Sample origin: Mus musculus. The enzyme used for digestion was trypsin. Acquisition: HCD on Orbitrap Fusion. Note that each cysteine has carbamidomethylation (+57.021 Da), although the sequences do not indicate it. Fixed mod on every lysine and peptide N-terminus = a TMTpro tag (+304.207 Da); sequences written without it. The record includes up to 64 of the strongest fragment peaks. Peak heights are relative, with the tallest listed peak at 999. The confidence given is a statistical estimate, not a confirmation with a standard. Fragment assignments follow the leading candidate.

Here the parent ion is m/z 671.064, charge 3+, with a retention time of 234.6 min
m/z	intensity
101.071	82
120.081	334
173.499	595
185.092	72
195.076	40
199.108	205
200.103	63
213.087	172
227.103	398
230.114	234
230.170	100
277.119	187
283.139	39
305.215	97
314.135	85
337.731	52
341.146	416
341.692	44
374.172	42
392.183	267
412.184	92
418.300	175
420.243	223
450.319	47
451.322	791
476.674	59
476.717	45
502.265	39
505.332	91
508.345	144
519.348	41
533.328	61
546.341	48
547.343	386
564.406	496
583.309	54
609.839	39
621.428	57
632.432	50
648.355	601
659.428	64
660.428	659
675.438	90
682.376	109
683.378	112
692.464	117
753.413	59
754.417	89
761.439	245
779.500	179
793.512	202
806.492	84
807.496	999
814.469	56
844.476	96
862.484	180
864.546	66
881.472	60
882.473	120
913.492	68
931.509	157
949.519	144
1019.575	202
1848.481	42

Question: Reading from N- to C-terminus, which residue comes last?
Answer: The residue is lysine (K).

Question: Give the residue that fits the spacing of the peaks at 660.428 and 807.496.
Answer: The gap is 147.068, which matches phenylalanine (F), residue mass 147.068.

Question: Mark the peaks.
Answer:
* 451.322 = y1 +K
* 564.406 = y2 +L
* 692.464 = y3 +Q
* 793.512 = y4 +T
* 864.546 = y5 +A
* 418.300 = b1 +L
* 547.343 = b2 +E
* 660.428 = b3 +L
* 807.496 = b4 +F
* 1019.575 = b6 +PD
* 675.438 = y3-NH3
* 519.348 = a2
* 632.432 = a3
* 185.092 = internal PD-CO
* 200.103 = internal QA
* 213.087 = internal PD
* 230.114 = internal TQ
* 341.146 = internal PDQ
* 412.184 = internal PDQA
* 101.071 = imm(Q)
* 120.081 = imm(F)
* 305.215 = whole tag

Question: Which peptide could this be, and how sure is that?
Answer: LELFPDQATQLK
Assignment confidence: 0.99
Other contenders: none
Further peaks fit a co-eluting peptide: DYVAQFEASALGK (3+), giving y2 508.345, b2 583.309, y3 621.428, b3 682.376, b4 753.413, y5 779.500, b5 881.472